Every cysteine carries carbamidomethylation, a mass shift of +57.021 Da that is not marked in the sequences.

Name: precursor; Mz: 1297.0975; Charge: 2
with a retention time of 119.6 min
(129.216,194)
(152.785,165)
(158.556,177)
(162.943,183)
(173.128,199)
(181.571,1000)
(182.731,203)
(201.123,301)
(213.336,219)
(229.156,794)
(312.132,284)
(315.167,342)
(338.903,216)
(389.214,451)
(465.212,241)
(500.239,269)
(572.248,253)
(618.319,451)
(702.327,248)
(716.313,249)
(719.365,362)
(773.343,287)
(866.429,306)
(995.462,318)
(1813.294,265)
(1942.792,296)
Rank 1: SLNWSSFVDNTFAEEFTTQNQK
Certainty: 0.90
Precursor error: +1.4 ppm
Matched intensity: 36%
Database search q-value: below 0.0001
Measured neutral mass: 2592.180 Da
Labelled peaks:
- a2, 173.128
- b2, 201.123
- b3, 315.167
- y3, 389.214
- y4-NH3, 500.239
- y5, 618.319
- y6, 719.365
- y7, 866.429
- y8, 995.462

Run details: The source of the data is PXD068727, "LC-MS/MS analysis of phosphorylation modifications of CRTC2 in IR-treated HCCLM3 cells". This sample is of Homo sapiens origin. Recorded for this sample: strain: HCCLM3; material: cells; treatment: ionizing irradiation; extract: CRTC2 pull-down, tryptic digest. Digestion enzyme: trypsin. Instrument: Orbitrap Eclipse, HCD.